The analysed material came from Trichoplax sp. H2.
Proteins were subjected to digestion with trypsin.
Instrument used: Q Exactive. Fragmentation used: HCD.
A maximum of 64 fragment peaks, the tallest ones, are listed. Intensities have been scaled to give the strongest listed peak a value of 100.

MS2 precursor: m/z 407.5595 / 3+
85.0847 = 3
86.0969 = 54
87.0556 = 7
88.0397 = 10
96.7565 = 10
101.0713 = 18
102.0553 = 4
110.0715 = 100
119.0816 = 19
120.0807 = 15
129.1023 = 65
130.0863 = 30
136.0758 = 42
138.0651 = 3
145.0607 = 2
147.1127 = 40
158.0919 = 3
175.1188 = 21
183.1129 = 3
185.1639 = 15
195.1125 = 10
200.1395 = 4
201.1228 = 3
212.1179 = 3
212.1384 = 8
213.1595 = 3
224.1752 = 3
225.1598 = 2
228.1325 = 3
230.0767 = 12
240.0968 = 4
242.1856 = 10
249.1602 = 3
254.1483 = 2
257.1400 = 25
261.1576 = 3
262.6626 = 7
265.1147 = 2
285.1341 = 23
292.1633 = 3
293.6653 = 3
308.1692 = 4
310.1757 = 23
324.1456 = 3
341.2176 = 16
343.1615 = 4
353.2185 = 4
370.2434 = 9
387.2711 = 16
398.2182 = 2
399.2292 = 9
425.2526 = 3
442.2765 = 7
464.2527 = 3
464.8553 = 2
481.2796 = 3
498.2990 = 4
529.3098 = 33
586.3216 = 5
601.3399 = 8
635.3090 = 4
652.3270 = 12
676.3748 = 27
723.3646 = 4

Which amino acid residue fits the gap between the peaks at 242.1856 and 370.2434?
Here the gap is 128.0578, a match for glutamine (Q) with its residue mass of 128.0586.

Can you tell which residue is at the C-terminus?
Lysine (K).

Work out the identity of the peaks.
147.1127 [y1+], 310.1757 [y2+], 652.3270 [y5+], 723.3646 [y6+], 242.1856 [b2+], 370.2434 [b3+], 498.2990 [b4+], 129.1023 [y1-H2O+], 130.0863 [y1-NH3+], 292.1633 [y2-H2O+], 224.1752 [b2-H2O+], 225.1598 [b2-NH3+], 353.2185 [b3-NH3+], 481.2796 [b4-NH3+], 343.1615 [int(DNL)], 86.0969 [imm(L/I)], 87.0556 [imm(N)], 88.0397 [imm(D)], 101.0713 [imm(Q)], 136.0758 [imm(Y)]

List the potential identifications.
KLQQADNLYK (secure, 99%)

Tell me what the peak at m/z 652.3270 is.
The m/z 652.3270 peak is y5+, meaning the last 5 residues (DNLYK), charge 1+.